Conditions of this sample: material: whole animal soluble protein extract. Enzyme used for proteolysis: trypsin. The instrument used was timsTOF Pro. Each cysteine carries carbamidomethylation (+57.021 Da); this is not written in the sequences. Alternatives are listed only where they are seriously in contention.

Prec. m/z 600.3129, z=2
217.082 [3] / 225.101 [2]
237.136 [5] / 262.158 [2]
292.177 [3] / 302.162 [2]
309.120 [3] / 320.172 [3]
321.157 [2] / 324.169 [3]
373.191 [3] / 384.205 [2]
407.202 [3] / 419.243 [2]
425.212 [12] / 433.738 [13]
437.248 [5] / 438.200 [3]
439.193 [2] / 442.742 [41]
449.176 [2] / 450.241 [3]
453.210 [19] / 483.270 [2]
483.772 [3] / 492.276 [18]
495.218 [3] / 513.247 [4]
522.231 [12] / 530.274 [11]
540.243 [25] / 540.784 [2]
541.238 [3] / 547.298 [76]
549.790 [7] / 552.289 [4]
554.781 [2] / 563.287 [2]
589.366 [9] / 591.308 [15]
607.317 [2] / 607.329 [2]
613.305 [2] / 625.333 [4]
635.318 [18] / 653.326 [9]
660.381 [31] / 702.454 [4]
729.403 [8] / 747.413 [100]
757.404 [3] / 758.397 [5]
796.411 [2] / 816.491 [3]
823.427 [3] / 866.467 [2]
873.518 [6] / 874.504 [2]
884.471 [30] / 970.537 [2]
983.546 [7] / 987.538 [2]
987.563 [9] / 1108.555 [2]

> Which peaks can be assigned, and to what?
{"450.24": "y3", "547.30": "y4", "660.38": "y5", "747.41": "y6", "884.47": "y7", "442.74": "y7++", "983.55": "y8", "492.28": "y8++", "549.79": "y9++", "217.08": "b2", "453.21": "b4", "540.24": "b5", "653.33": "b6", "530.27": "y4-NH3", "729.40": "y6-H2O", "866.47": "y7-H2O", "433.74": "y7-H2O++", "483.27": "y8-H2O++", "540.78": "y9-H2O++", "522.23": "b5-H2O", "635.32": "b6-H2O", "425.21": "a4", "625.33": "a6", "591.31": "prec-H2O++", "225.10": "int(HS)", "237.14": "int(VH)", "324.17": "int(VHS)", "373.19": "int(PQF)", "437.25": "int(VHSI)", "439.19": "int(DVHS)"}

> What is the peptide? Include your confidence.
  TDVHSIPQFR (prob. 0.99)